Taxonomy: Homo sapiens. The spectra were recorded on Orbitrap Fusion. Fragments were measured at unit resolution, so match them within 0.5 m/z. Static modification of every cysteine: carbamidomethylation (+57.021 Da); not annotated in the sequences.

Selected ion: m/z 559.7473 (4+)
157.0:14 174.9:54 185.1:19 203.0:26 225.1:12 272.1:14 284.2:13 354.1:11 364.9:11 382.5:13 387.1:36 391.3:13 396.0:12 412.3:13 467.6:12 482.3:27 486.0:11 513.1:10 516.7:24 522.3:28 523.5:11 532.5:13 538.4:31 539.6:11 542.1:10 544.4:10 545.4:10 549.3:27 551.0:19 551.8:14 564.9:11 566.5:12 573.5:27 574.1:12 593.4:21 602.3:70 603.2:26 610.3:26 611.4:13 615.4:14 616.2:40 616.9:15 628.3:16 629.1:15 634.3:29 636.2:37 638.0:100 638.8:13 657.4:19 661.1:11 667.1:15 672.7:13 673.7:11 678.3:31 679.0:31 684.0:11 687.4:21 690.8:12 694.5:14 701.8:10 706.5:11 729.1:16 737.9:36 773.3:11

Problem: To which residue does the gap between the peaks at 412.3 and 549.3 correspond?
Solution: Delta = 137.0; match: histidine (H) (residue mass 137.1).

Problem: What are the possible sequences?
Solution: {"DSSTM(ox)SHTVAGGGSGDHSHQVR(+10)": 0.99}

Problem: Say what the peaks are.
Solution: y13²⁺ at 638.0; y12²⁺ at 602.3; a2 at 174.9; y18³⁺ at 616.2; y5 at 636.2; y15²⁺ at 737.9; y6²⁺ at 387.1; b5 or y16³⁺ at 538.4; y4 at 549.3; b2 at 203.0; y14²⁺ at 687.4; y1 at 185.1; y2 at 284.2; y3 at 412.3; b12²⁺ or y11²⁺ at 574.1; y6 at 773.3

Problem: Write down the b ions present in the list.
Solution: b2.